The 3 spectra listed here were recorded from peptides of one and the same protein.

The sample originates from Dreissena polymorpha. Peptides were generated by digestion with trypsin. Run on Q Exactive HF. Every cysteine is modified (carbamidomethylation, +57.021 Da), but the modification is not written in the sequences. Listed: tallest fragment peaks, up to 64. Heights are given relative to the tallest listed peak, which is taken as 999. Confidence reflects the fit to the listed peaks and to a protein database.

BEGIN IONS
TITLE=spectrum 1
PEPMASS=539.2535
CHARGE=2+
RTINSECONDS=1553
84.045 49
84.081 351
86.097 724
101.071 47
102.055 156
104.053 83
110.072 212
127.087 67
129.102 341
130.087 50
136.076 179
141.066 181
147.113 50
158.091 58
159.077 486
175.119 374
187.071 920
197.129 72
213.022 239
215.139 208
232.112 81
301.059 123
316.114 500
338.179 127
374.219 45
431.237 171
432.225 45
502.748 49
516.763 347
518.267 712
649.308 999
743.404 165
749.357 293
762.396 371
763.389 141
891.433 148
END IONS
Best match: GEEIMSGAQR
Conf.: very strong
Alternatives: n/a
Peak identities:
- y6, 649.31
- b2, 187.07
- imm. L/I, 86.10
- y5, 518.27
- b3, 316.11
- a2, 159.08
- y1, 175.12
- y7, 762.40
- y4, 431.24
- imm. E, 102.06
- y8, 891.43
- imm. M, 104.05
- y1-NH3, 158.09
- imm. E-H2O, 84.05
- imm. Q, 101.07
- y3, 374.22

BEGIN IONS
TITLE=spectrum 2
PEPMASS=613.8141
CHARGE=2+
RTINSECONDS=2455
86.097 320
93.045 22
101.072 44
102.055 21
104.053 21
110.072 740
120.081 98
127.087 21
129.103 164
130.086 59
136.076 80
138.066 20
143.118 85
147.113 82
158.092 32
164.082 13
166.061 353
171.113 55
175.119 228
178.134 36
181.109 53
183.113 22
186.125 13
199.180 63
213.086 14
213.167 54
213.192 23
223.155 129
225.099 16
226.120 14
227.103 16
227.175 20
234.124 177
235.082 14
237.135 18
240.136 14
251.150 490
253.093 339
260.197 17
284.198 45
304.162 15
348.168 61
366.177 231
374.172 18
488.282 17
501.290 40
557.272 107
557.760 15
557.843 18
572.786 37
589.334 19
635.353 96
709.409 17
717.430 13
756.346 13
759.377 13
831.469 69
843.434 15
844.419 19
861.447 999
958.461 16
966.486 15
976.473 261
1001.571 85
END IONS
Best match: IHDPEFLAER
Conf.: very strong
Alternatives: n/a
Peak identities:
- y7, 861.45
- imm. H, 110.07
- b2, 251.15
- internal HD, 253.09
- imm. L/I, 86.10
- y8, 976.47
- b3, 366.18
- y1, 175.12
- a2, 223.16
- y9^2, 557.27
- imm. F, 120.08
- y5, 635.35
- b3-H2O, 348.17
- y1-NH3, 158.09
- imm. E, 102.06
- y7-NH3, 844.42
- internal PEF, 374.17
- y4, 488.28
- internal HD-CO, 225.10
- y8-H2O, 958.46
- internal PE, 227.10
- y2, 304.16
- y7-H2O, 843.43
- internal DP, 213.09

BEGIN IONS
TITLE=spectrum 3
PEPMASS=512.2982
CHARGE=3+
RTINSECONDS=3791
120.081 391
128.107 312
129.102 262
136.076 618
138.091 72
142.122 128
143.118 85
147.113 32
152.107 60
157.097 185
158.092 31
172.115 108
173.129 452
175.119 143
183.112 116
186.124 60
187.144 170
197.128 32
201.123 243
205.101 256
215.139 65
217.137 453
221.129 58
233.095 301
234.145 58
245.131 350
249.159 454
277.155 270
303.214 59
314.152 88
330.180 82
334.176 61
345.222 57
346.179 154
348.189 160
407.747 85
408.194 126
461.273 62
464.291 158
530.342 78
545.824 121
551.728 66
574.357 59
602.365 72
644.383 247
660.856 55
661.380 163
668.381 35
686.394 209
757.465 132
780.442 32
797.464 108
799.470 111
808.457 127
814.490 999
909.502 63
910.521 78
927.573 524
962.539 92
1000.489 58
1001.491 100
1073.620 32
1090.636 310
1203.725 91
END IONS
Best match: VTMLYLGLNNIRK
Conf.: very strong
Alternatives: n/a
Peak identities:
- y7, 814.49
- imm. Y, 136.08
- y8, 927.57
- internal LY-CO, 249.16
- internal ML-CO, 217.14
- a2, 173.13
- internal ML, 245.13
- y9, 1090.64
- internal TM, 233.10
- internal LY, 277.16
- y1-H2O, 129.10
- internal TM-CO, 205.10
- y5, 644.38
- b2, 201.12
- y8^2, 464.29
- internal TML, 346.18
- y6, 757.47
- internal MLY, 408.19
- y9^2, 545.82
- b2-H2O, 183.11
- y7-NH3, 797.46
- y10, 1203.73
- b3-H2O, 314.15
- y7^2, 407.75
- y4, 530.34
- y10^2, 602.37
- internal YLG, 334.18
- y2, 303.21
- y1, 147.11

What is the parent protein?
Aspartate--tRNA ligase, cytoplasmic (DPMN_074193, A0A9D3YEV3).

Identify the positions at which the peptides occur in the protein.
GEEIMSGAQR (447-456), IHDPEFLAER (457-466), VTMLYLGLNNIRK (501-513).

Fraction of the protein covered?
They account for 33 of the protein's 526 residues (6%).